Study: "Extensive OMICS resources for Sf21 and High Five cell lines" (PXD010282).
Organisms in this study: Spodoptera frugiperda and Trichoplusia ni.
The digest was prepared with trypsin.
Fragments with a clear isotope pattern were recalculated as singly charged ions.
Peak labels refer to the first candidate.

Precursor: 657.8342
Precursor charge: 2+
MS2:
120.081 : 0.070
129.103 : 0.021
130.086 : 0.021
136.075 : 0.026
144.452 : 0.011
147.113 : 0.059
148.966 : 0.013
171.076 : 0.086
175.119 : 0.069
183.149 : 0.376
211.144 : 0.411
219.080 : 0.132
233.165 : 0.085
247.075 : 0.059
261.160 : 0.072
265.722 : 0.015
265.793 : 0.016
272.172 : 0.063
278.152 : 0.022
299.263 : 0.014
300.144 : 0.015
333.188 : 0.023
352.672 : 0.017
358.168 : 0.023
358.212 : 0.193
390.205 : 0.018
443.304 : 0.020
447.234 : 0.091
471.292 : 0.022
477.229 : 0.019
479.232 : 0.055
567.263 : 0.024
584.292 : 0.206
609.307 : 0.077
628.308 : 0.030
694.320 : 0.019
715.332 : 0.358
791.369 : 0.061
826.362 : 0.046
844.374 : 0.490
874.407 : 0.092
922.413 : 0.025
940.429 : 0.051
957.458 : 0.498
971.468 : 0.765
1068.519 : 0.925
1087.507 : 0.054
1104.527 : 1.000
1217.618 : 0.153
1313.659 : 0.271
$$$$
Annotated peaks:
y9+	1104.527
y8+	957.458
y7+	844.374
b2+	211.144
a2+	183.149
y6+	715.332
y5+	584.292
b3+	358.212
y10+	1217.618
y4+	447.234
internal-LF-CO	233.165
y10++	609.307
internal-LF	261.160
imm F	120.081
y1+	175.119
y8++	479.232
y9-NH3+	1087.507
y8-NH3+	940.429
y7-H2O+	826.362
y5-NH3+	567.263
y6++	358.168
y3+	333.188
b4+	471.292
a4+	443.304
internal-FLE	390.205
Top hit: PLFLEMHNSAR, very strong
Modified residues: none
Elemental formula: C58H91N17O16S
Bond coverage: 9 of 10
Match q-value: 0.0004
From protein: EIF-2-alpha kinase activator GCN1 (LOC113504678, A0A7E5WRW0)
Taxon: Trichoplusia ni
Neutral mass: 1313.654 Da
Residues whose order the peaks leave open: S9-A10